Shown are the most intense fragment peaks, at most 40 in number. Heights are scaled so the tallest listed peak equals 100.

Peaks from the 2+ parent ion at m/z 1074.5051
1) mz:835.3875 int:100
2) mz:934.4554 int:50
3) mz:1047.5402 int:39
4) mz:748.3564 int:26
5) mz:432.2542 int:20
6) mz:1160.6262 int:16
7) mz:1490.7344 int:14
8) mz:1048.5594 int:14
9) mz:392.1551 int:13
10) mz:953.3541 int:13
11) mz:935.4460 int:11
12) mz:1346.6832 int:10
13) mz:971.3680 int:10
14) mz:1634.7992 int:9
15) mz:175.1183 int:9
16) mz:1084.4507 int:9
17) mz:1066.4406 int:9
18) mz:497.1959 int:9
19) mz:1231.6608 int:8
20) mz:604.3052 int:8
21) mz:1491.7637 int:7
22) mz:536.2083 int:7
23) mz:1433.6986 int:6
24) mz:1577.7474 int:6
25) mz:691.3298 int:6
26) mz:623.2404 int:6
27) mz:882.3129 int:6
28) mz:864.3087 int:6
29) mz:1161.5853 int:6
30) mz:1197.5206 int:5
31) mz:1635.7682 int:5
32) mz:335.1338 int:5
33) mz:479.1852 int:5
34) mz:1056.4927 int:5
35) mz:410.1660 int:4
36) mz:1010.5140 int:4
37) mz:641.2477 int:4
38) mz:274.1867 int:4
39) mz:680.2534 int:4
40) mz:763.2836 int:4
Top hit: QPGSGSGSGSDALLVSGSGDGTVR
Conf.: firm
Lower-ranked matches: none
Modifications: none; Calculated monoisotopic mass: 2147.0091 Da; Error: -6.2 ppm; Bond coverage: 14 of 23; Protein match: tRNA (guanine-N(7)-)-methyltransferase non-catalytic subunit (CHLRE_08g374800v5, A0A2K3DHL4); Protein positions: 330-353; Observed mass: 2146.996 Da; Order taken from the database: Q1-S6, G7-S8, G9-S10, G19-D20, G21-T22
Annotation: 835.3875: y9; 934.4554: y10; 1047.5402: y11; 748.3564: y8; 432.2542: y4; 1160.6262: y12; 1490.7344: y16; 1346.6832: y14; 971.3680: b12-NH3; 1634.7992: y18; 175.1183: y1; 1084.4507: b13-NH3; 497.1959: b6-NH3; 1231.6608: y13; 604.3052: y6; 691.3298: y7; 1197.5206: b14-NH3; 410.1660: b5-NH3; 641.2477: b8-NH3; 274.1867: y2

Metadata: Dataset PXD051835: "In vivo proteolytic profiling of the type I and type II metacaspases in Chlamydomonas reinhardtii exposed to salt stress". Species of origin: Chlamydomonas reinhardtii. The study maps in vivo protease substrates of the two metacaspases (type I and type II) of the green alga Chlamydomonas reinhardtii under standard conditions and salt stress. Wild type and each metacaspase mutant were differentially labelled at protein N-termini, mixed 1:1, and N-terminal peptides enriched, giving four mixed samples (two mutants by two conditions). Conditions of this sample: material: cells; extract: N-terminal peptides enriched by strong cation exchange; mix: wild type (light label) and metacaspase mutant (heavy label). Proteins were proteolysed with trypsin. Acquired on Q Exactive HF with HCD.